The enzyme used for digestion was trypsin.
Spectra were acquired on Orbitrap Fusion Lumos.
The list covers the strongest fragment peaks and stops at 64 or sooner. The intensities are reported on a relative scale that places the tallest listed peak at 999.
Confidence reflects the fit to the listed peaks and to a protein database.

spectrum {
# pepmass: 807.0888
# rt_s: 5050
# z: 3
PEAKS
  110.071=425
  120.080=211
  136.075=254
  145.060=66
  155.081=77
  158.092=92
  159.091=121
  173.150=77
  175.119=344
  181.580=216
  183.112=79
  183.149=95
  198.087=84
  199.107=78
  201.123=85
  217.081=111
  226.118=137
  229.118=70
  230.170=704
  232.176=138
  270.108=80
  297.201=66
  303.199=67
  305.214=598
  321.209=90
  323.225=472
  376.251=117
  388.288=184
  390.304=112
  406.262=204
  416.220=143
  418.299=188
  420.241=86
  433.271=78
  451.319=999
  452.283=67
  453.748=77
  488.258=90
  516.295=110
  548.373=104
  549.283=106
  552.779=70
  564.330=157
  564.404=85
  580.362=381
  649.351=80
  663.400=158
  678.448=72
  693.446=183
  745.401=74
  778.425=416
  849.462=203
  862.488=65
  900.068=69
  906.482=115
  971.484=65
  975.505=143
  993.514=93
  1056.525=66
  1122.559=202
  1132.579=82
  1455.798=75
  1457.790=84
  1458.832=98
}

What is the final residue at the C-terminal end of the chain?
K, that is, lysine.

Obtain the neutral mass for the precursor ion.
2418.245 Da. Working: subtract the proton mass 1.00728 from the m/z, then multiply by 3.

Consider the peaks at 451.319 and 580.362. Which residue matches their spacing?
Observed difference: 129.043. Matching residue: glutamate (E). Residue mass: 129.043.

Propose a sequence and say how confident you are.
{"[TMTpro]-TTGVDAGSEMGSTDILEK[TMTpro]": 0.99}

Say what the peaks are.
305.214 -> whole tag, 406.262 -> b1, 451.319 -> y1, 564.330 -> b3, 580.362 -> y2, 649.351 -> y9^2, 663.400 -> b4, 693.446 -> y3, 778.425 -> b5, 849.462 -> b6, 906.482 -> b7, 975.505 -> b8-18, 993.514 -> b8, 1122.559 -> b9

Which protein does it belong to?
PH and SEC7 domain-containing protein 3 (Psd3, Q2PFD7), residues 540 to 557.

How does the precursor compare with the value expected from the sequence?
Theoretical m/z = 807.0888, thus error = 0.0 ppm.

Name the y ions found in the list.
y1, y2, y3 and y9.